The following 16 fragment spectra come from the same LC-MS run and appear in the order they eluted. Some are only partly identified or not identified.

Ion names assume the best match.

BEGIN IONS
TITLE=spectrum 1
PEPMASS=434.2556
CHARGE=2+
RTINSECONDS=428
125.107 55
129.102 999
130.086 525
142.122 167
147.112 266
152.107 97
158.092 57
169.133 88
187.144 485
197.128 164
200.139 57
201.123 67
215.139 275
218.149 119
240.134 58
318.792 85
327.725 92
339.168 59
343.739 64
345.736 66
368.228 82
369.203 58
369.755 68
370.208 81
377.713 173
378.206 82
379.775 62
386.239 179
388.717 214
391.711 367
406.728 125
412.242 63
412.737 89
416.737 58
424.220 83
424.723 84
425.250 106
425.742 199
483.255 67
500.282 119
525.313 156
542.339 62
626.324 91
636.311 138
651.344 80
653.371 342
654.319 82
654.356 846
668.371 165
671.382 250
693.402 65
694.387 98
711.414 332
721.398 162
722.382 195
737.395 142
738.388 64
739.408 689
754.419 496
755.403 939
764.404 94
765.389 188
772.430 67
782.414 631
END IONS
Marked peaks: none made
First choice: no peptide assigned

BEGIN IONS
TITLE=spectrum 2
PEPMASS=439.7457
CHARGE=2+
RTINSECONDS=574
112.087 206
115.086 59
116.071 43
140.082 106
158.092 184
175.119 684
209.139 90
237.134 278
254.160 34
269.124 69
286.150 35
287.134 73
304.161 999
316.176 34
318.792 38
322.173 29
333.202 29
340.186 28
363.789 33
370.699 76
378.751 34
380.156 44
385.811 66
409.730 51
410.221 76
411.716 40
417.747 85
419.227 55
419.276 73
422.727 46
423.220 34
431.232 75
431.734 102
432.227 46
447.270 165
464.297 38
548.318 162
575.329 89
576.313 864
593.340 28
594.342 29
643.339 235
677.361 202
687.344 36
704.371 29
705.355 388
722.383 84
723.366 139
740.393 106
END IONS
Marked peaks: none made
First choice: unassigned

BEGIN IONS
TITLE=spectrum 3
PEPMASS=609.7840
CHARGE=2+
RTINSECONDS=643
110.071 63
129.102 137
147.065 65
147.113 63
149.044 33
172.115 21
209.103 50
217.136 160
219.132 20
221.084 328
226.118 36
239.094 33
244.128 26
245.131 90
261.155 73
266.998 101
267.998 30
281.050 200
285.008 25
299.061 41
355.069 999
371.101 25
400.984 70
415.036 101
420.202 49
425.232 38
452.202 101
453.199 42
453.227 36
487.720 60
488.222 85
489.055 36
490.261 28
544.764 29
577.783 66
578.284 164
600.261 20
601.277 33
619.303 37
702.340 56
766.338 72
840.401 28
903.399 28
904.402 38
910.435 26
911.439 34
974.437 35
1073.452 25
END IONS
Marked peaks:
  110.071 immonium H
  129.102 y1-H2O
  147.113 y1
  217.136 a2
  244.128 y2-NH3
  245.131 b2
  261.155 y2
  420.202 y7-CH4SO++
  425.232 a4
  452.202 y7++
  453.227 b4
  487.720 y8++
  490.261 y4
  577.783 p-CH4SO++
  600.261 b5
  619.303 y5
  702.340 y6-CH4SO
  766.338 y6
  903.399 y7
  910.435 y8-CH4SO
  974.437 y8
First choice: MLAHM[Oxidation]ETQNK 99%
Elemental formula: C49H83N15O17S2; Calculated monoisotopic mass: 1217.5533 Da; Cleavage: one end was not made by the enzyme

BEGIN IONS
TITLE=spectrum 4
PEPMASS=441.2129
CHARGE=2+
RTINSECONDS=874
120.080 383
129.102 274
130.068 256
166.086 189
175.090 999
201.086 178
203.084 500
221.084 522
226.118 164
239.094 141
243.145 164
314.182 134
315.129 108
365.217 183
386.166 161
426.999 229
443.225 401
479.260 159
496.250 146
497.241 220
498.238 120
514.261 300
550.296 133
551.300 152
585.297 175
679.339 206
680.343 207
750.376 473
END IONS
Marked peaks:
  120.080 immonium F
  166.086 y1
  175.090 a2
  201.086 int. AE
  203.084 b2
  243.145 int. NK
  314.182 int. ANK
  315.129 int. EAN
  365.217 y3
  386.166 int. AEAN
  443.225 int. EANK
  479.260 y4
  550.296 y5
  679.339 y6
  750.376 y7
First choice: MAEANKAF 99%
Elemental formula: C38H60N10O12S; Calculated monoisotopic mass: 880.4113 Da; Cleavage: one end was not made by the enzyme

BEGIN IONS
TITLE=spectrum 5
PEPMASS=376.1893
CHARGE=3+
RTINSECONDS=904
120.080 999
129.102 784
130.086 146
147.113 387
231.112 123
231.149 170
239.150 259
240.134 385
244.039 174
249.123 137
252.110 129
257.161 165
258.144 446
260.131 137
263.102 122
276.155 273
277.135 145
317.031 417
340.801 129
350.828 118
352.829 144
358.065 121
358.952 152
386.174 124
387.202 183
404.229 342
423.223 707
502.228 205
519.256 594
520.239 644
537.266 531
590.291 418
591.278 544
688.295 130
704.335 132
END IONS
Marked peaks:
  120.080 b2-H2O++
  129.102 y1-H2O
  130.086 y1-NH3
  147.113 y1
  239.150 b2-H2O
  240.134 b2-NH3
  257.161 b2
  258.144 y2-H2O
  260.131 b4++
  263.102 int. FN[Deamidated]
  276.155 y2
  387.202 b3-NH3
  404.229 b3
  423.223 y3
  502.228 b4-NH3
  519.256 b4
  520.239 y4-NH3
  537.266 y4
  590.291 b5
  591.278 y5-NH3
  704.335 b6
First choice: KQFN[Deamidated]ANFEK 98%
Elemental formula: C51H75N13O16; Calculated monoisotopic mass: 1125.5455 Da

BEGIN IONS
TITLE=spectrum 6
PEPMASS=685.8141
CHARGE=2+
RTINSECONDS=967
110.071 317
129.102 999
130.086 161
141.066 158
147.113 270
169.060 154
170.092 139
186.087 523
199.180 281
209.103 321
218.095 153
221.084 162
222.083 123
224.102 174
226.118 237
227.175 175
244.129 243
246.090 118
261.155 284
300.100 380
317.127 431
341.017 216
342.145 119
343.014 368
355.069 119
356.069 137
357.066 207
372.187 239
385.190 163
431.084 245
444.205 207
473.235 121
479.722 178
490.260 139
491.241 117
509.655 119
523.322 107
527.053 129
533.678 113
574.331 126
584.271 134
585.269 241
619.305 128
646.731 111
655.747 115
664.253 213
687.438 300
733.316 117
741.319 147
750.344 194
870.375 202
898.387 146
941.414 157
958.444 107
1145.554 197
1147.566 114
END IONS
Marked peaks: none made
First choice: unknown

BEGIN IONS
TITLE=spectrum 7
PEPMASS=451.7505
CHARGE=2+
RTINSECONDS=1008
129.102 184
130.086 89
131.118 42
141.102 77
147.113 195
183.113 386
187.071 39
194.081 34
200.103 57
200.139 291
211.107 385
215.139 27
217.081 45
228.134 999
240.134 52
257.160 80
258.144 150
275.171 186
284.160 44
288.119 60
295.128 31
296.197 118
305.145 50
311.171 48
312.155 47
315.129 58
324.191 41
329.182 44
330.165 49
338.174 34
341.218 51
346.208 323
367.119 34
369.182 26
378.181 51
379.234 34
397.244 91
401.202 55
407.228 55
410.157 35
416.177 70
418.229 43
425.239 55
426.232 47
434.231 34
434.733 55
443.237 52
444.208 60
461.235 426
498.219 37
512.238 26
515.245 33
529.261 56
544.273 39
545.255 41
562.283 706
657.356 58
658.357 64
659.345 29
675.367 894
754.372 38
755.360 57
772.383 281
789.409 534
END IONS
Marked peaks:
  129.102 y1-H2O
  130.086 y1-NH3
  147.113 y1
  187.071 int. DA
  200.103 int. AQ
  200.139 a2
  211.107 b2-NH3
  215.139 int. LT
  217.081 int. TD
  228.134 b2
  257.160 y2-H2O
  258.144 y2-NH3
  275.171 y2
  288.119 int. TDA
  312.155 int. LTD-H2O
  315.129 int. DAQ
  324.191 b3-NH3
  329.182 y3-NH3
  330.165 int. LTD
  341.218 b3
  346.208 y3
  401.202 int. LTDA
  416.177 int. TDAQ
  425.239 b4-NH3
  443.237 p-NH3++
  444.208 y4-NH3
  461.235 y4
  544.273 y5-H2O
  545.255 y5-NH3
  562.283 y5
  657.356 y6-H2O
  675.367 y6
  772.383 y7-NH3
  789.409 y7
First choice: LNLTDAQK 99%
Elemental formula: C38H67N11O14; Calculated monoisotopic mass: 901.4869 Da; Cleavage: one end was not made by the enzyme

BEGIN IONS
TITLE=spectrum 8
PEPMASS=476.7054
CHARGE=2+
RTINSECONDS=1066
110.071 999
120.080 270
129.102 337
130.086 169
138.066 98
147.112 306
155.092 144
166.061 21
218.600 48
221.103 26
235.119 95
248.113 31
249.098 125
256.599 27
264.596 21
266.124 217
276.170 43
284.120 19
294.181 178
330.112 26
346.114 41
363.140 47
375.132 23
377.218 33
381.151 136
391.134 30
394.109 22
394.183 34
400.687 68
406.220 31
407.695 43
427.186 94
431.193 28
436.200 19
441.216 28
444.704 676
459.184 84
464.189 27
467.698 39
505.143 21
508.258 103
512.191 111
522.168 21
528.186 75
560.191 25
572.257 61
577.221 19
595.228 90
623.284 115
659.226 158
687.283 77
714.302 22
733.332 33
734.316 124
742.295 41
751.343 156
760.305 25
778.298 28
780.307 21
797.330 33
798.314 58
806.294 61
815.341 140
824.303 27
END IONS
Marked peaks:
  110.071 immonium H
  120.080 immonium F
  129.102 y1-H2O
  130.086 y1-NH3
  147.112 y1
  248.113 b2-H2O
  249.098 b2-NH3
  256.599 b4++
  266.124 b2
  276.170 y2-H2O
  294.181 y2
  363.140 b3-H2O
  375.132 int. QDM
  377.218 y3-CH4SO
  381.151 b3
  394.109 int. DMM[Oxidation]
  441.216 y3
  444.704 p-CH4SO++
  467.698 p-H2O++
  508.258 y4-CH4SO
  512.191 b4
  522.168 int. QDMM[Oxidation]
  572.257 y4
  595.228 b5-CH4SO
  623.284 y5-CH4SO
  659.226 b5
  687.283 y5
  742.295 b6-CH4SO
  751.343 y6-CH4SO
  778.298 a6
  797.330 y6-H2O
  798.314 y6-NH3
  806.294 b6
  815.341 y6
First choice: HQDMM[Oxidation]FK 85%; alternatively HQDM[Oxidation]MFK 10%
Elemental formula: C40H61N11O12S2; Calculated monoisotopic mass: 951.3943 Da; Cleavage: one end was not made by the enzyme

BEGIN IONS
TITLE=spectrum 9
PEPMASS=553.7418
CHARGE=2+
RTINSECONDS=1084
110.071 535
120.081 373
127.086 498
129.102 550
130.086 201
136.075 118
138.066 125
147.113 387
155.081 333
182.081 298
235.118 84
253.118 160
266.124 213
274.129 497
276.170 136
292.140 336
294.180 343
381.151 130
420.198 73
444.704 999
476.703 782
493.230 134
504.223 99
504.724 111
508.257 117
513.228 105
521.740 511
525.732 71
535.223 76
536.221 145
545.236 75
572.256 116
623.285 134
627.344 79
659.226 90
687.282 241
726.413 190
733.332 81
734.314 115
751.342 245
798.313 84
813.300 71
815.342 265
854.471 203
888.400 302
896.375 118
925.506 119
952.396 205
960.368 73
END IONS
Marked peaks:
  110.071 immonium H
  120.081 immonium F
  127.086 a2
  129.102 y1-H2O
  130.086 y1-NH3
  147.113 y1
  155.081 b2
  235.118 int. PH
  266.124 int. HQ
  274.129 b3-H2O
  276.170 y2-H2O
  292.140 b3
  294.180 y2
  381.151 int. HQD
  420.198 b4
  444.704 y7-CH4SO++
  476.703 y7++
  508.257 y4-CH4SO
  521.740 p-CH4SO++
  535.223 b5
  572.256 y4
  623.285 y5-CH4SO
  687.282 y5
  751.342 y6-CH4SO
  798.313 y6-NH3
  813.300 b7
  815.342 y6
  888.400 y7-CH4SO
  896.375 b8-CH4SO
  952.396 y7
  960.368 b8
First choice: GPHQDM[Oxidation]MFK 55%; alternatively GPHQDMM[Oxidation]FK 40%

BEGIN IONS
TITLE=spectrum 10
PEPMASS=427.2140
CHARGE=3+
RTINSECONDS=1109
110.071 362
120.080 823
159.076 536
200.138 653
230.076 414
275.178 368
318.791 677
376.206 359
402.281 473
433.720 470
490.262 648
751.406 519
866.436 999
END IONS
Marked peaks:
  120.080 immonium F
  159.076 a2
  230.076 int. DN
  275.178 y4++
  376.206 y6++
  402.281 y3
  433.720 y7++
  490.262 y8++
  751.406 y6
  866.436 y7
First choice: ADNLDSDFKVR 99%
Elemental formula: C54H86N16O20; Calculated monoisotopic mass: 1278.6204 Da; Cleavage: one end was not made by the enzyme

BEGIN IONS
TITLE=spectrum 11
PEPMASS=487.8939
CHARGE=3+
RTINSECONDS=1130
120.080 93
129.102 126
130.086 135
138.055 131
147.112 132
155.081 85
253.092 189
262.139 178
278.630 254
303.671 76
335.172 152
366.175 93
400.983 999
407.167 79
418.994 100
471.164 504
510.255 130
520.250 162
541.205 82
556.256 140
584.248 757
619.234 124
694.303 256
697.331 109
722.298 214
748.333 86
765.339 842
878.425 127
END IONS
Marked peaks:
  120.080 immonium F
  129.102 y1-H2O
  130.086 y1-NH3
  147.112 y1
  155.081 b2-CH4SO
  253.092 int. HD
  262.139 y2
  366.175 int. HDI
  407.167 b4-CH4SO
  471.164 b4
  510.255 y4
  520.250 b5-CH4SO
  556.256 a5
  584.248 b5
  694.303 y6
  697.331 b6
  765.339 y7
  878.425 y8
First choice: AM[Oxidation]HDIIASD[Dehydrated]TFDK 45%; alternatively AM[Oxidation]HDIIAS[Dehydrated]DTFDK 40%

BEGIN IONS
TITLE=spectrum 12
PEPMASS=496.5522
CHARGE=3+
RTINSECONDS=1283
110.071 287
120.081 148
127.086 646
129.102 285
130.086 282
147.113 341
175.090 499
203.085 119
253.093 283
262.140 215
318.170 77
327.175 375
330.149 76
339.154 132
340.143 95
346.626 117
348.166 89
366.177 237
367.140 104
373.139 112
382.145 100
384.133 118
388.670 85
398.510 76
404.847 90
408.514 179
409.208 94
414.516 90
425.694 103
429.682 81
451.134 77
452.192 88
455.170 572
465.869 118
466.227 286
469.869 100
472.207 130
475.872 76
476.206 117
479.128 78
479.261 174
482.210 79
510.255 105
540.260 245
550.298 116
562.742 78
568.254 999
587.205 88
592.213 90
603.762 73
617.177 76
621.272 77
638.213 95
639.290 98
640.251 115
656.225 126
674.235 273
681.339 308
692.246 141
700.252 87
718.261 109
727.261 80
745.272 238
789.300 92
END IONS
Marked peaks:
  110.071 immonium H
  120.081 immonium F
  129.102 y1-H2O
  130.086 y1-NH3
  147.113 y1
  175.090 a2
  203.085 b2
  262.140 y2
  340.143 b3
  366.177 int. HDI
  384.133 int. MHD
  409.208 y3
  455.170 b4
  479.261 int. HDII
  510.255 y4
  540.260 a5
  568.254 b5
  681.339 b6
  718.261 y6-H2O
  789.300 y7-H2O
First choice: AMHDIIASDTFDK with an aluminium ion in place of three protons (+23.958 Da); the site is not settled 90%

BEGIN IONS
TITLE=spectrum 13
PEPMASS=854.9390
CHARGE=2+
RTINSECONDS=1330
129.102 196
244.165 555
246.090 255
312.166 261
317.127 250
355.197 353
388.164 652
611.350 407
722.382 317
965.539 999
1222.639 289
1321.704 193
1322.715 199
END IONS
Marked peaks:
  129.102 y1-H2O
  244.165 y2
  246.090 b3
  317.127 b4
  355.197 y3-NH3
  388.164 b5
  611.350 y6
  965.539 y9
  1222.639 y11
  1321.704 y12
  1322.715 y12 13C
First choice: GGMAAVEQPEKPAAQPK 90%
Elemental formula: C73H121N21O24S; Calculated monoisotopic mass: 1707.8614 Da; Cleavage: one end was not made by the enzyme

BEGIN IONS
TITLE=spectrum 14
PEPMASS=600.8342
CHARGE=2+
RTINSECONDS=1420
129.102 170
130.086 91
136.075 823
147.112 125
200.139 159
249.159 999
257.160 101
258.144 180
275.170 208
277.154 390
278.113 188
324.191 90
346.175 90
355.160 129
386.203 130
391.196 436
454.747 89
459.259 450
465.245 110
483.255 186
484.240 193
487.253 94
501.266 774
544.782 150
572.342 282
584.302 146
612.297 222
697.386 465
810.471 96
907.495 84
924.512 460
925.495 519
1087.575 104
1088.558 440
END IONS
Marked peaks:
  129.102 y1-H2O
  130.086 y1-NH3
  136.075 immonium Y
  147.112 y1
  249.159 a2
  257.160 y2-H2O
  258.144 y2-NH3
  275.170 y2
  277.154 b2
  278.113 int. YN
  355.160 int. PEQ
  386.203 y3-H2O
  391.196 b3
  483.255 y4-H2O
  484.240 y4-NH3
  487.253 b4-NH3
  501.266 y4
  584.302 y5
  697.386 y6
  810.471 y7
  924.512 y8
  1087.575 y9
First choice: IYNILT[Dehydrated]PEQK 65%; alternatively IYNILTPE[Dehydrated]QK 20%

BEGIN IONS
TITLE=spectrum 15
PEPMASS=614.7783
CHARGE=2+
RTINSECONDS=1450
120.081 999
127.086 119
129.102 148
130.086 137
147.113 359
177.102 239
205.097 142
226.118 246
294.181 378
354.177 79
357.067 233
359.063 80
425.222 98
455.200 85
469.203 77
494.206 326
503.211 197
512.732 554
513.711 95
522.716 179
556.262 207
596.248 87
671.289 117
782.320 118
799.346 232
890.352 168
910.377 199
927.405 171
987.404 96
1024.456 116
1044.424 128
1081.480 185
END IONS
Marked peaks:
  120.081 immonium F
  129.102 y1-H2O
  130.086 y1-NH3
  147.113 y1
  177.102 a2
  205.097 b2
  226.118 int. PQ
  294.181 y2
  354.177 int. PQQ
  425.222 y3
  455.200 y7-H2O++
  469.203 int. PQQD
  512.732 y8++
  556.262 y4
  671.289 y5
  782.320 y6-NH3
  799.346 y6
  910.377 y7-NH3
  927.405 y7
  1024.456 y8
  1081.480 y9
First choice: FGPQQDMMFK 75%

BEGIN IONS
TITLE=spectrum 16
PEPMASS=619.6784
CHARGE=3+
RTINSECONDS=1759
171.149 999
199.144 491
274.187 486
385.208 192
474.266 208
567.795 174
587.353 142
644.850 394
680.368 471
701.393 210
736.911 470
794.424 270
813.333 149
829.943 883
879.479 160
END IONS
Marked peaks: none made
First choice: unknown

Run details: The sample material stems from Escherichia coli. Proteolysis: trypsin. Spectrometer: Orbitrap Astral.